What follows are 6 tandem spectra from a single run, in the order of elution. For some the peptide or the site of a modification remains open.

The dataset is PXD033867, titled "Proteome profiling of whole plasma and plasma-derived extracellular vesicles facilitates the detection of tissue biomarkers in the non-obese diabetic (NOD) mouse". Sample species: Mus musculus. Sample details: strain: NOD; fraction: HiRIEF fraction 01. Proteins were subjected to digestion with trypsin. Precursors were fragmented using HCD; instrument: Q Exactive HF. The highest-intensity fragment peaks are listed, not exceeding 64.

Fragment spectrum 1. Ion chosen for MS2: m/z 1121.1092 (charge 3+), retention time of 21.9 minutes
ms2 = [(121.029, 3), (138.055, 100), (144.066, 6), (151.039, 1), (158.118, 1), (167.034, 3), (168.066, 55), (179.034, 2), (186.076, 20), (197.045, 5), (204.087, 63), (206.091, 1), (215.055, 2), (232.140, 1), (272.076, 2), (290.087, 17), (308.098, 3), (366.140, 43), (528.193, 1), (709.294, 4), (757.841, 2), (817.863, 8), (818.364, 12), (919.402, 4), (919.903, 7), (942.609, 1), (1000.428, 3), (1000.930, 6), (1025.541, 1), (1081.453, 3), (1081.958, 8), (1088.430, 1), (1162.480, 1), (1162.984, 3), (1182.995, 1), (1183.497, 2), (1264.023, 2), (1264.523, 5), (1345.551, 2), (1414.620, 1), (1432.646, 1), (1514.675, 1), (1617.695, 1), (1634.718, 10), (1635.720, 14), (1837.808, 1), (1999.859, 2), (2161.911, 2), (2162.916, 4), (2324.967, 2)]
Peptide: [+229.1629]-N[+1929.6719]YTDC[+57.0215]TSEGR
Confidence: fairly confident, 90%
Calculated mass: 3360.3018 Da; Taxon: Mus musculus
Identified fragments: HexNAc fragment 138.055, HexNAc fragment 144.066, HexNAc-2H2O 168.066, HexNAc-H2O 186.076, HexNAc 204.087, y2 232.140, NeuGc-H2O 290.087, NeuGc 308.098, HexHexNAc 366.140, Hex2HexNAc 528.193, y6 709.294, Y1(2+) 817.863, Y1(2+) M+1 818.364, Y2(2+) 919.402, Y2(2+) M+1 919.903, Y3(2+) 1000.428, Y3(2+) M+1 1000.930, Y4(2+) 1081.453, y9 1088.430, Y5(2+) 1162.480, Y5(2+) M+1 1162.984, b8-NH3 1183.497, Y1 1634.718, Y1 M+1 1635.720, Y2 1837.808, Y3 1999.859, Y4 2161.911, Y4 M+1 2162.916

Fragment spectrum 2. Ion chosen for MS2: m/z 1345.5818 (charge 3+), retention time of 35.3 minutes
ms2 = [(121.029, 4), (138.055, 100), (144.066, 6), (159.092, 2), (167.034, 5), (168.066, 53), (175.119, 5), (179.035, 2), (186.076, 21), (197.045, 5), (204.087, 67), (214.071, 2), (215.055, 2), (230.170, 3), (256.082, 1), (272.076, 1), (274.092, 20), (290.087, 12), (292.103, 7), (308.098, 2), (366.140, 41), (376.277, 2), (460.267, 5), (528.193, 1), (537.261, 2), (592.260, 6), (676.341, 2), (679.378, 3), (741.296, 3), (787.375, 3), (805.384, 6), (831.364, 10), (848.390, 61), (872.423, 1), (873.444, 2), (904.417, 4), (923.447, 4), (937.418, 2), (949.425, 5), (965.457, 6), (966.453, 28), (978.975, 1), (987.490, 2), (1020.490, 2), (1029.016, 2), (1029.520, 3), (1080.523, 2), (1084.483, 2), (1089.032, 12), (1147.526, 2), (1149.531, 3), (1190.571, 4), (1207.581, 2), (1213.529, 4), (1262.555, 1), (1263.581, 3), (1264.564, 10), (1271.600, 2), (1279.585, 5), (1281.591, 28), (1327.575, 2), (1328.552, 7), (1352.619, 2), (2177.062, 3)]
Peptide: unknown

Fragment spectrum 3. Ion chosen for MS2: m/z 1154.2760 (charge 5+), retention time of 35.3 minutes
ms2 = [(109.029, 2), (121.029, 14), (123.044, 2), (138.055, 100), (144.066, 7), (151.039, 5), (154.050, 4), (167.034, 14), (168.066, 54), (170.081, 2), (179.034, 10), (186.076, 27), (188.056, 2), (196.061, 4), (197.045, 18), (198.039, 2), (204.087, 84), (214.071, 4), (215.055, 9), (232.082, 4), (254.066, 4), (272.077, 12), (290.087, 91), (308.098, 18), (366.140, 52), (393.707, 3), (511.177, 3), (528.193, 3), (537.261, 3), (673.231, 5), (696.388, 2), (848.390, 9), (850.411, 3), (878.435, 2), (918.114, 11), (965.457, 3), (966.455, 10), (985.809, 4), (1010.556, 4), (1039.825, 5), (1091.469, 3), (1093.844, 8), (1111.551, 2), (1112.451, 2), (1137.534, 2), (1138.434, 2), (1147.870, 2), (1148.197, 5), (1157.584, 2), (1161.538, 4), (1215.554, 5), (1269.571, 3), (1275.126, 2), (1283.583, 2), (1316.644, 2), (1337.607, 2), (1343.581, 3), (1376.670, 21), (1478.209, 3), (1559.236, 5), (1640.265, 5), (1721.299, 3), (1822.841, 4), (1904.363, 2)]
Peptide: not identified

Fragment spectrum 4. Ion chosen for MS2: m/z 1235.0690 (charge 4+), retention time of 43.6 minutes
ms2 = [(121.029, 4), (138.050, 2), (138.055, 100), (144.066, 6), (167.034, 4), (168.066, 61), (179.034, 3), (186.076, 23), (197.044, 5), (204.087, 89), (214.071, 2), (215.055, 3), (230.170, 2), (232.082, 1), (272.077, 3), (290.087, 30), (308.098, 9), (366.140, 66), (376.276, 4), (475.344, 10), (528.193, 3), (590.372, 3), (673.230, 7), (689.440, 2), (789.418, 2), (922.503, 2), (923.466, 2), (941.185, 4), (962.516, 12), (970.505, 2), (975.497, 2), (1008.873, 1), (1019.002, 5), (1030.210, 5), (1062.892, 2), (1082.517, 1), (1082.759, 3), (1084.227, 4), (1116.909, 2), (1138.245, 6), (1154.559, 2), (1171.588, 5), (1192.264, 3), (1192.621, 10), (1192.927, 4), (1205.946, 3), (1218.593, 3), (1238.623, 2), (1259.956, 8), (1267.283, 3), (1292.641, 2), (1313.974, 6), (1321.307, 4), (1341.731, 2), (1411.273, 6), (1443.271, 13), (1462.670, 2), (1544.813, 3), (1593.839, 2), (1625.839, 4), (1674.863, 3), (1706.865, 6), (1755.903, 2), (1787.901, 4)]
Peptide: [+229.1629]-IN[+2253.7776]VSYTGERPSSNM[+15.9949]VIVDVK[+229.1629] isolated at M+1
Confidence: fairly confident, 90%
Calculated mass: 4935.2240 Da; Taxon: Mus musculus
Identified fragments: HexNAc fragment 138.055, HexNAc fragment 144.066, HexNAc-2H2O 168.066, HexNAc-H2O 186.076, HexNAc 204.087, whole tag 230.170, NeuGc-H2O 290.087, NeuGc 308.098, HexHexNAc 366.140, y1 376.276, y2 475.344, Hex2HexNAc 528.193, y3 590.372, y4 689.440, Y1(3+) 962.516, Y2(3+) 1030.210, Y3(3+) 1084.227, Y4(3+) 1138.245, Y5(3+) 1192.264, Y0(2+) 1341.731, Y1(2+) 1443.271, Y2(2+) 1544.813, Y3(2+) 1625.839, Y4(2+) 1706.865, Y5(2+) 1787.901

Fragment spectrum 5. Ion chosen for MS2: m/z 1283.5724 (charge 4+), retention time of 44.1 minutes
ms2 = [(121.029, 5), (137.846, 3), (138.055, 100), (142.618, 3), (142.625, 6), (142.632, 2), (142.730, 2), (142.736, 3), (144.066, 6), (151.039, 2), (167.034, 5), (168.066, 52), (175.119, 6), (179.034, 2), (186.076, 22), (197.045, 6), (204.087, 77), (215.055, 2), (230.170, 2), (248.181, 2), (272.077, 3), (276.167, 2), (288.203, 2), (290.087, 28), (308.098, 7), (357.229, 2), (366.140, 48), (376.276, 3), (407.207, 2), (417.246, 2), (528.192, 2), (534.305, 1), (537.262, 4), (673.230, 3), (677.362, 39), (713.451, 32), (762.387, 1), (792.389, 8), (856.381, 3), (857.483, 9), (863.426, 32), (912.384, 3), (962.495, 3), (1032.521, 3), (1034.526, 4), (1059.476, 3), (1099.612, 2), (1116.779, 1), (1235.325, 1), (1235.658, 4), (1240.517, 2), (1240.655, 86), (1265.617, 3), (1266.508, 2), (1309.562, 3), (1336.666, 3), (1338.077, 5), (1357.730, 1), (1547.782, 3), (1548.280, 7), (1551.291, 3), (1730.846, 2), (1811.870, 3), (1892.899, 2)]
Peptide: no reliable match

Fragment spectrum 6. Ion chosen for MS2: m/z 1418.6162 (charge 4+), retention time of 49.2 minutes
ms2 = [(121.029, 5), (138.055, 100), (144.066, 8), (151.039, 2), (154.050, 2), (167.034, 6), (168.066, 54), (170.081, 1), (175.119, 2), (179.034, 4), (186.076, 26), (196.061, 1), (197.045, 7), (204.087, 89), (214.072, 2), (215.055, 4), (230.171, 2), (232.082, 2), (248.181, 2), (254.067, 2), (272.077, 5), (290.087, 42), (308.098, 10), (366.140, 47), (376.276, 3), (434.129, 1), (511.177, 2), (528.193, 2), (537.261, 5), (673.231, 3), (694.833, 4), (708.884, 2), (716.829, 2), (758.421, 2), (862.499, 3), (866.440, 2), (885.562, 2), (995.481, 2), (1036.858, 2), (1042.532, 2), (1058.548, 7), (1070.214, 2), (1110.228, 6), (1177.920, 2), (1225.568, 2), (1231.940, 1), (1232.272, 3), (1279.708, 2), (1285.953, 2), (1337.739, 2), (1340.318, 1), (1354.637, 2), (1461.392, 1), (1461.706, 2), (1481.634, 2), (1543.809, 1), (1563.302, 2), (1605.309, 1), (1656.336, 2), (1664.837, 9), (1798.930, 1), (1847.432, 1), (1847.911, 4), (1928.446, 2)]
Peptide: [+229.1629]-RNYEVQLFHVN[+2543.8526]ATVTEEGTGLEFSR isolated at M+2
Confidence: fairly confident, 90%
Calculated mass: 5668.4307 Da; Taxon: Mus musculus
Identified fragments: HexNAc fragment 138.055, HexNAc fragment 144.066, HexNAc-2H2O 168.066, y1 175.119, HexNAc-H2O 186.076, HexNAc 204.087, whole tag 230.171, NeuGc-H2O 290.087, NeuGc 308.098, HexHexNAc 366.140, Hex2HexNAc 528.193, b9(2+) 708.884, b10(2+) 758.421, y8 866.440, y9 995.481, Y0(3+) 1042.532, Y1(3+) 1110.228, Y2(3+) 1177.920, y11 1225.568, Y3(3+) 1231.940, Y3(3+) M+1 1232.272, b8 1279.708, Y4(3+) 1285.953, Y0(2+) 1563.302, Y1(2+) 1664.837, Y4(2+) 1928.446